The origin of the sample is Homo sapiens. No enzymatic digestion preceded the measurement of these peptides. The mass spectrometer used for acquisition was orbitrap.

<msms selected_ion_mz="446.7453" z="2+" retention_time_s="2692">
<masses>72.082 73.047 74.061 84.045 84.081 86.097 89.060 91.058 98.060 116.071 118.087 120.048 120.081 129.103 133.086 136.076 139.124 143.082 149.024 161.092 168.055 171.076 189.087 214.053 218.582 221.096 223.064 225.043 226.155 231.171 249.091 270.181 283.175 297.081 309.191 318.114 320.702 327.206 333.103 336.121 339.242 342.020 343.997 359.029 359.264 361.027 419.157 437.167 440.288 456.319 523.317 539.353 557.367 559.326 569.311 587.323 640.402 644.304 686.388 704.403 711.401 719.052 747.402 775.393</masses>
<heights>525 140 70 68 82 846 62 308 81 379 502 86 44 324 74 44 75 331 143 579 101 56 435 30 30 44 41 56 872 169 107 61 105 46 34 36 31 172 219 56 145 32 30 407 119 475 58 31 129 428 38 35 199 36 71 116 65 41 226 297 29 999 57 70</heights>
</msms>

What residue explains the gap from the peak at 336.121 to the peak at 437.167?
The spacing of 101.046 matches threonine (T), whose residue mass is 101.048.

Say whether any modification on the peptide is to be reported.
Yes, it has oxidation on M3.

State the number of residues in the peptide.
It contains 8 residues.

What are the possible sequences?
{"STM[+15.9949]TPKIV": "almost certain, 99%"}

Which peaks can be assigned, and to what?
226.155 int. PK, 86.097 L/I immonium, 161.092 a2, 72.082 V immonium, 118.087 y1, 189.087 b2, 456.319 y4, 704.403 y6, 686.388 y6-H2O, 557.367 y5, 327.206 int. TPK, 231.171 y2, 339.242 int. PKI, 440.288 int. TPKI, 359.264 y3, 249.091 int. TM[+15.9949], 84.081 K-NH3 immonium, 74.061 T immonium, 775.393 b7, 640.402 y6-CH4SO, 270.181 y5-H2O²⁺, 419.157 b4-H2O, 747.402 a7, 336.121 b3, 171.076 b2-H2O, 221.096 int. TM[+15.9949]-CO, 644.304 b6-H2O, 318.114 b3-H2O, 539.353 y5-H2O, 309.191 int. TPK-H2O, 437.167 b4, 711.401 b7-CH4SO